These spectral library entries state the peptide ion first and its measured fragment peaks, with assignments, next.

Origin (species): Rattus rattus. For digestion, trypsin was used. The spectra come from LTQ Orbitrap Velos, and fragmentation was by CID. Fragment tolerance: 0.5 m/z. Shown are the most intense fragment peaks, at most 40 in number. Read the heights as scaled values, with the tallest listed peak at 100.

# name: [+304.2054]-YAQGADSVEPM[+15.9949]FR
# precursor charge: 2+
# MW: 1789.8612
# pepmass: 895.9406
#Mass	INTENSITY	assignment
864.24	100
817.53	19
910.55	16	b6
1225.62	14	b9
502.27	12
865.09	12
468.32	10	b1
566.30	9	y4
1422.69	7
1486.62	7
1226.60	7	b9 iso1
818.51	7
667.45	7	b3
539.32	6	b2
1323.58	6	y12
1423.65	6
1259.61	5
815.60	5
1260.60	5
1124.53	5	y10
911.54	5	b6 iso1
1487.66	4
1060.54	4
795.55	4	b5
1324.56	4	y12 iso1
855.73	4
503.30	3
440.36	3	a1
1061.55	3
854.93	3
1078.44	3
695.37	3	y5
567.29	2	y4 iso1
1125.64	2	y10 iso1
1096.68	2	b8
668.50	2	b3 iso1
997.54	2	b7
1235.52	2	y11-NH3
814.73	2
724.49	2	b4
END
Probability: 99%

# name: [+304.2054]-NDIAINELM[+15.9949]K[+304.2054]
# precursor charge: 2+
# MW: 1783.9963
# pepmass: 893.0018
#Mass	INTENSITY	assignment
861.15	100
534.26	26	b2
1187.70	13	b8
831.56	12	b5
647.42	12	b3
718.45	11	b4
1074.64	10	b7
1480.73	9
1416.76	9
852.32	9
1251.75	7	y8
1481.73	7
1417.73	6
954.58	6	y5
451.37	6	y1
1138.64	6	y7
1188.68	6	b8 iso1
1067.74	4	y6
1252.65	4	y8 iso1
419.31	4	b1
1075.72	4	b7 iso1
832.56	4	b5 iso1
963.41	4
535.25	4	b2 iso1
839.24	4
1003.66	4
945.65	4	b6
853.12	3
1566.79	3
1334.68	3	b9
1502.82	3
719.43	3	b4 iso1
1270.63	3
890.65	3
955.69	3	y5 iso1
1139.68	2	y7 iso1
711.52	2	y3
648.42	2	b3 iso1
533.24	2
1052.71	2
END
Probability: 99%

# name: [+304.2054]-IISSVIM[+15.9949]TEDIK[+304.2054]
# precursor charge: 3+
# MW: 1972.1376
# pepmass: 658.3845
#Mass	INTENSITY	assignment
451.39	100	y1
679.44	47	y3
705.56	35	b4 or b10(2+)
917.68	27	b6
531.51	22	b2
564.44	21	y2
804.68	20	b5
450.41	19	b6-H2O(2+)
418.34	18	b1
1064.75	15	b7
808.65	15	y4
696.34	14
835.02	13
909.60	12	y5
583.37	11	b8(2+)
519.84	11	y6-H2O(2+)
877.79	10
1038.76	10
992.48	8
761.87	8	b11(2+)
459.32	8	b6(2+)
532.61	8	b2 iso1
606.22	8
803.76	7
493.25	6
916.78	6
576.53	6	y7-H2O(2+)
835.62	6
879.45	6
918.73	6	b6 iso1
452.42	5	y1 iso1
590.91	5
786.59	5	b5-H2O
805.64	5	b5 iso1
677.92	5
1409.86	5	b10
620.67	5
1063.84	5
563.45	5
869.16	4
END
Probability: 99%